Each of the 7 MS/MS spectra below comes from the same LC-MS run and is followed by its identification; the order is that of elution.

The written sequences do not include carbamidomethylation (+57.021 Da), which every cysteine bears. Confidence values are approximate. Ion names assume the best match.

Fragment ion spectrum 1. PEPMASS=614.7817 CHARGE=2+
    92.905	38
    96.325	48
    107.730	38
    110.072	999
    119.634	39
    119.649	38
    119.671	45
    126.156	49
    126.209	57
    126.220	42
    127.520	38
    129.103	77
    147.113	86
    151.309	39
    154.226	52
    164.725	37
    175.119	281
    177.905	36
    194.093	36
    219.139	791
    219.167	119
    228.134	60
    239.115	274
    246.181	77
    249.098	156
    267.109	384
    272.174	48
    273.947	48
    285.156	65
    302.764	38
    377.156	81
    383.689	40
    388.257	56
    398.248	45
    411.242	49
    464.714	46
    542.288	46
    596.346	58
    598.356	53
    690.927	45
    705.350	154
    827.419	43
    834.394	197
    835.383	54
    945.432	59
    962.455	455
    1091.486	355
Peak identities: {"110.07": "imm. H", "962.46": "y7", "267.11": "b2", "1091.49": "y8", "175.12": "y1", "239.12": "a2", "834.39": "y6", "249.10": "b2-18", "705.35": "y5", "377.16": "b3-18", "945.43": "y7-17", "542.29": "y4"}
Top hit: HEQEYMHVR, probability 0.99
Mods: none
Share of listed intensity explained: 58%
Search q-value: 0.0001
Protein match: CHOp24, isoform A (CHOp24, Q9W4K0)
Protein positions: 153-161
Taxon: Drosophila melanogaster
Observed mass: 1227.549 Da
Residues the ladder does not order: M6-V8

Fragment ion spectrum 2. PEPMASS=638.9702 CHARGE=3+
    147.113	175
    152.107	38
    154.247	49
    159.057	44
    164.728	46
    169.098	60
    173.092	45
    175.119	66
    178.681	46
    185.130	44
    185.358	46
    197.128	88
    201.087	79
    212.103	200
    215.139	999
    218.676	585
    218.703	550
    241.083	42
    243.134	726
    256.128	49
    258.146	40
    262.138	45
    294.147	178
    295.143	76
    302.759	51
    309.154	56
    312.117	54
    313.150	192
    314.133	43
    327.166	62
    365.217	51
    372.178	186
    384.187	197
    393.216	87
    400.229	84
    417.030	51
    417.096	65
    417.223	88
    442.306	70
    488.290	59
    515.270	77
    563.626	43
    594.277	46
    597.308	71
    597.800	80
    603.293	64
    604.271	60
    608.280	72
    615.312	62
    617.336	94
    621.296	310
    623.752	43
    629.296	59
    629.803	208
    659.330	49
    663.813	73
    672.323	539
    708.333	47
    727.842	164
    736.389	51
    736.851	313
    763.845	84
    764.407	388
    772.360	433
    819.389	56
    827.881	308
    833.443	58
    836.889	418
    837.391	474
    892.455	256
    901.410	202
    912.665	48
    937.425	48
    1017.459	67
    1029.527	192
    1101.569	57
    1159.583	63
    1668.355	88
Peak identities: {"215.14": "a2", "243.13": "b2", "672.32": "y12^2+", "837.39": "y15^2+ 13C", "772.36": "y14^2+", "836.89": "y15^2+", "764.41": "y6", "736.85": "y13^2+", "827.88": "y15-18^2+", "892.46": "y7", "901.41": "y16^2+", "1029.53": "y8", "372.18": "b3", "147.11": "y1", "727.84": "y13-18^2+", "617.34": "y5", "400.23": "y3-17", "763.85": "y14-17^2+", "201.09": "internal EA", "515.27": "y8^2+", "663.81": "y12-17^2+", "615.31": "y10^2+", "488.29": "y4", "173.09": "internal EA-28"}
Top hit: LEEAEGGAEHQFEANRK, probability 0.99
Mods: none
Share of listed intensity explained: 56%
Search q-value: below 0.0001
Protein match: Paramyosin, long form (Prm, P35415)
Protein positions: 79-95
Taxon: Drosophila melanogaster
Observed mass: 1913.889 Da
Residues the ladder does not order: A8-E9, A14-R16

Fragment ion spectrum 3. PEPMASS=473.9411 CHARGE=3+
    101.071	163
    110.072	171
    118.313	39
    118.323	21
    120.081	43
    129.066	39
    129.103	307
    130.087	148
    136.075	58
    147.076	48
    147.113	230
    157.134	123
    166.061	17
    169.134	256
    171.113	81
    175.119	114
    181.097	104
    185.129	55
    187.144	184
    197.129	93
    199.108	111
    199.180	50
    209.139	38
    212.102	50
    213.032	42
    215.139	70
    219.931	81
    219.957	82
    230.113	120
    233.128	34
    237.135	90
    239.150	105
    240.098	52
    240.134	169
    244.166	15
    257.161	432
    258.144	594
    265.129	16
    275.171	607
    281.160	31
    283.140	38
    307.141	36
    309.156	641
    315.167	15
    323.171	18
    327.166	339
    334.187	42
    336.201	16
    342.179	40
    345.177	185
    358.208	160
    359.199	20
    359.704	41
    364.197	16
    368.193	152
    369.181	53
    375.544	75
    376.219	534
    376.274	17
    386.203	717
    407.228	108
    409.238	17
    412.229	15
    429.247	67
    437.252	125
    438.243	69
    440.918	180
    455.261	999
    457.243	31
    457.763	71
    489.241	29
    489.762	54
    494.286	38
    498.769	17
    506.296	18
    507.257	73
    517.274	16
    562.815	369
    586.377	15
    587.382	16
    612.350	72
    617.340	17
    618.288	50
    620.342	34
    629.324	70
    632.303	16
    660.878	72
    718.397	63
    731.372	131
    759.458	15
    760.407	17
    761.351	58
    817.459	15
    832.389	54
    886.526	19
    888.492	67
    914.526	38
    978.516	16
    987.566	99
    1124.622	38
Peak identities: {"562.82": "y9^2+", "129.10": "y1-18", "169.13": "a2", "147.11": "y1", "440.92": "y11^3+", "110.07": "imm. H", "130.09": "y1-17", "407.23": "y3", "987.57": "y8", "197.13": "b2", "375.54": "y9^3+", "660.88": "y11^2+", "612.35": "y10^2+", "457.76": "b8^2+", "888.49": "y7", "136.08": "imm. Y", "147.08": "y2-17^2+", "494.29": "y8^2+", "1124.62": "y9", "914.53": "b8", "886.53": "a8", "506.30": "y4", "409.24": "b7^2+", "759.46": "y6", "817.46": "b7"}
Top hit: VPVHVERPVPYK, probability 0.99
Mods: none
Share of listed intensity explained: 23%
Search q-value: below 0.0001
Protein match: RH04334p (Vajk2, Q8SZM2)
Protein positions: 190-201
Taxon: Drosophila melanogaster
Observed mass: 1418.801 Da
Residues the ladder does not order: P10-Y11

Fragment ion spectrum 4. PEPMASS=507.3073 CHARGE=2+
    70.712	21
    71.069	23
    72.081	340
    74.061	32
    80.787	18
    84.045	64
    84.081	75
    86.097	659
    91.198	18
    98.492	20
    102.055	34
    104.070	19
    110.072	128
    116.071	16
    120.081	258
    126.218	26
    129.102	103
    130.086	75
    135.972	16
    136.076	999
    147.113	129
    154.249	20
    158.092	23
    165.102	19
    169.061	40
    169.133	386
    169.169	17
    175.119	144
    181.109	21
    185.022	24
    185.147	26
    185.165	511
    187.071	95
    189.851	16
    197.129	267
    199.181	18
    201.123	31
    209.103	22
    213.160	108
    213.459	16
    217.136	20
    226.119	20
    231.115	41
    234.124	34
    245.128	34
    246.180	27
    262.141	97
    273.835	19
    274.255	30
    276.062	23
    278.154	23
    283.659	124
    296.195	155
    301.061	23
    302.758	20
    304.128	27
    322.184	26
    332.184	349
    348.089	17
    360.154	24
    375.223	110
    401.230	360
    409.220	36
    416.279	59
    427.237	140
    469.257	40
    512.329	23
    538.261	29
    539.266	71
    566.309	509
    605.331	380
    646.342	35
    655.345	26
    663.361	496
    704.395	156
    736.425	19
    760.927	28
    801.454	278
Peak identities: {"86.10": "imm. L/I", "185.17": "a2", "605.33": "y5", "401.23": "y7^2+", "72.08": "imm. V", "801.45": "y7", "704.40": "y6", "296.20": "internal PVV", "427.24": "internal PVVM", "147.11": "y1", "375.22": "y3", "213.16": "b2", "129.10": "y1-18", "262.14": "y2", "130.09": "y1-17", "84.08": "imm. K-17", "655.35": "internal PVVMLD"}
Top hit: VLPVVMLDK, probability 0.99
Mods: none
Share of listed intensity explained: 42%
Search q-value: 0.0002
Observed mass: 1012.600 Da
Residues the ladder does not order: V1-L2, V5-M6

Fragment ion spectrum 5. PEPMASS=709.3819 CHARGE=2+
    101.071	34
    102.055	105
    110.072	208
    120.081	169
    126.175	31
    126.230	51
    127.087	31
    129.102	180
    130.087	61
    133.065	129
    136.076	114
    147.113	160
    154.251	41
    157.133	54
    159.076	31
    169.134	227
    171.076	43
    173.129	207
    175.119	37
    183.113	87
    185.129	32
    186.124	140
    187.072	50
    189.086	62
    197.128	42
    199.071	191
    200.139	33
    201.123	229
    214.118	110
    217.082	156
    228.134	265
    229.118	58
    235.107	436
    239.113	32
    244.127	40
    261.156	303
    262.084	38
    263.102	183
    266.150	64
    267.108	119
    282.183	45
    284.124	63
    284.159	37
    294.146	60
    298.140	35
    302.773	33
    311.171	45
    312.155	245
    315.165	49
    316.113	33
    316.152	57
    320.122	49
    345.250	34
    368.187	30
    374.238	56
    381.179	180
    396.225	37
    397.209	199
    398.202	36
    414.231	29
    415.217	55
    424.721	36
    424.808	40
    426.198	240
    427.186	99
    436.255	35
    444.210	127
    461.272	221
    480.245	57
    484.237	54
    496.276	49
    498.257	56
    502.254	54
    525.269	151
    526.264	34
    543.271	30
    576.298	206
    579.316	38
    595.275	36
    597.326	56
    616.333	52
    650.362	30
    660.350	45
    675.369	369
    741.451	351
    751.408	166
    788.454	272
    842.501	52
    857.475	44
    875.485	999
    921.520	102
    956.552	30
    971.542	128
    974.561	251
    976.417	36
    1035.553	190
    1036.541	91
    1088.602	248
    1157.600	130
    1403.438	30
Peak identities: {"875.49": "y8", "675.37": "y6", "261.16": "y2", "788.45": "y7", "228.13": "internal LN", "974.56": "y9", "1088.60": "y10", "312.16": "b3-18", "426.20": "b4-18", "201.12": "internal SL", "461.27": "y4", "173.13": "internal SL-28", "576.30": "y5", "199.07": "b2-18", "129.10": "y1-18", "147.11": "y1", "217.08": "b2", "525.27": "b5-18", "186.12": "internal NV-28", "1157.60": "b11", "444.21": "b4", "214.12": "internal NV", "102.06": "a1", "427.19": "b4-17", "183.11": "internal SL-18", "189.09": "a2", "130.09": "y1-17", "316.15": "internal DSI", "374.24": "y3", "415.22": "internal SIVD", "315.17": "internal SLN", "857.48": "y8-18", "244.13": "y2-17", "298.14": "internal DSI-18", "200.14": "internal LN-28", "956.55": "y9-18", "543.27": "b5"}
Top hit: ESLNVSIVDSINK, probability 0.99
Mods: none
Share of listed intensity explained: 56%
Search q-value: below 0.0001
Protein match: SD03319p (Stoml2, Q8T3K9)
Protein positions: 159-171
Taxon: Drosophila melanogaster
Observed mass: 1416.749 Da
Residues the ladder does not order: E1-S2
Likely also present: DFGEETPALDVVK, 2+, precursor 710.35. Ions: b2 263.10, b3 320.12, y3 345.25, y7 741.45, y8 842.50, y9 971.54

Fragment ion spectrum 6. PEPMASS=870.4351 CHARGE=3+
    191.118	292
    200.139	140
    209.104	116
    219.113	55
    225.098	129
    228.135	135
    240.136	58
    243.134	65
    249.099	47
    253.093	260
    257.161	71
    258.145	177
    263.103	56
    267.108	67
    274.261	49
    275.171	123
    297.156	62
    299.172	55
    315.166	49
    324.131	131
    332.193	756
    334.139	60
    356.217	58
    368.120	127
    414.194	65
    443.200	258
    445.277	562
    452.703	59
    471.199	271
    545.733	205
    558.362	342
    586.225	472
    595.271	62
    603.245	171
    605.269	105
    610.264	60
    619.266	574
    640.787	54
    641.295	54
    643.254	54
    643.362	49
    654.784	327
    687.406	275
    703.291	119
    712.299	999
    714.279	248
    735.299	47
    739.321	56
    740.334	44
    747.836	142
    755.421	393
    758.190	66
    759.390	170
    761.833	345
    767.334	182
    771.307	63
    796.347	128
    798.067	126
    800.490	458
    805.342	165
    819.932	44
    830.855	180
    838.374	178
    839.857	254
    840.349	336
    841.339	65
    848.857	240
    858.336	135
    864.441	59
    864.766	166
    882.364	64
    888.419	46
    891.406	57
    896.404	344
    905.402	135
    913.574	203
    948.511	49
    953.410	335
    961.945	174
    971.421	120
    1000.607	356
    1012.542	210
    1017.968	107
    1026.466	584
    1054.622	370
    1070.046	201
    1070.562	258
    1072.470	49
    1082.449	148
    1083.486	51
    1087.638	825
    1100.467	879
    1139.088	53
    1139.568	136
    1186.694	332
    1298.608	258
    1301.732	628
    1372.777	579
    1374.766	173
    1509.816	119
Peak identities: {"712.30": "b14^2+", "1100.47": "b11", "1087.64": "y10", "332.19": "y3", "1301.73": "y12", "1026.47": "b20^2+", "1372.78": "y13", "619.27": "b12^2+", "445.28": "y4", "586.23": "b5", "800.49": "y7", "755.42": "y14^2+", "1000.61": "y9", "761.83": "b15^2+", "896.40": "b18-18^2+", "558.36": "y5", "953.41": "b10-18", "1186.69": "y11", "654.78": "b13^2+", "191.12": "a2", "687.41": "y6", "471.20": "b4", "253.09": "internal DH", "839.86": "b17-18^2+", "714.28": "b7", "848.86": "b17^2+", "1012.54": "y20^2+", "913.57": "y8", "1070.05": "y21^2+", "258.15": "y2-17", "961.95": "b19^2+", "759.39": "y22^3+", "864.77": "p-17^3+", "805.34": "b16^2+", "1082.45": "b11-18", "1139.57": "b22^2+", "858.34": "b9", "905.40": "b18^2+", "324.13": "internal HAD", "225.10": "internal DH-28", "796.35": "b16-18^2+", "368.12": "internal DHD", "275.17": "y2", "971.42": "b10", "1509.82": "y14", "703.29": "b14-18^2+", "209.10": "internal HA", "257.16": "y2-18", "267.11": "internal EH", "243.13": "internal IE", "771.31": "b8", "334.14": "b3", "610.26": "b12-18^2+", "864.44": "p-18^3+", "356.22": "internal ILE", "263.10": "internal FD", "219.11": "b2", "299.17": "internal LGQ", "643.25": "b6", "948.51": "y18^2+", "315.17": "y3-17", "1072.47": "a11", "249.10": "internal EH-18", "819.93": "y15^2+"}
Top hit: AFDHDGAGSIEHADVSSILEILGQK, probability 0.99
Mods: none
Share of listed intensity explained: 79%
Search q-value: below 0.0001
Protein match: RH03361p (TpnC4, Q8SZM6)
Protein positions: 20-44
Taxon: Drosophila melanogaster
Observed mass: 2608.283 Da
Residues the ladder does not order: A1-F2, Q24-K25

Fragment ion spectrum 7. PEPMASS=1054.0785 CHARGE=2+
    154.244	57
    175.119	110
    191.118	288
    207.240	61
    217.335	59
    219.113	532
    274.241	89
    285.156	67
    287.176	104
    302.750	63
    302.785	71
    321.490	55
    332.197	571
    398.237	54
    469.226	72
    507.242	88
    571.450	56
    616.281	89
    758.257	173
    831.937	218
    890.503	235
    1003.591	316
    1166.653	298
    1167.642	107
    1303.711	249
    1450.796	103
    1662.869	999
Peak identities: {"1662.87": "y14", "332.20": "b3", "219.11": "b2", "1003.59": "y9", "1166.65": "y10", "191.12": "a2", "1303.71": "y11", "890.50": "y8", "831.94": "y14^2+", "175.12": "y1", "1450.80": "y12"}
Top hit: AFLLPDFHYITLMISGIR, probability 0.99
Mods: none
Share of listed intensity explained: 76%
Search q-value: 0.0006
Protein match: Staphylococcal nuclease domain-containing protein 1 (Tudor-SN, Q9W0S7)
Protein positions: 212-229
Taxon: Drosophila melanogaster
Observed mass: 2106.142 Da
Residues the ladder does not order: A1-F2, P5-D6, T11-I17

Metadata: The biological source of the sample is Drosophila melanogaster. Recorded for this sample: material: flight muscle. The protease used was trypsin. Data were collected with HCD fragmentation on Q Exactive HF.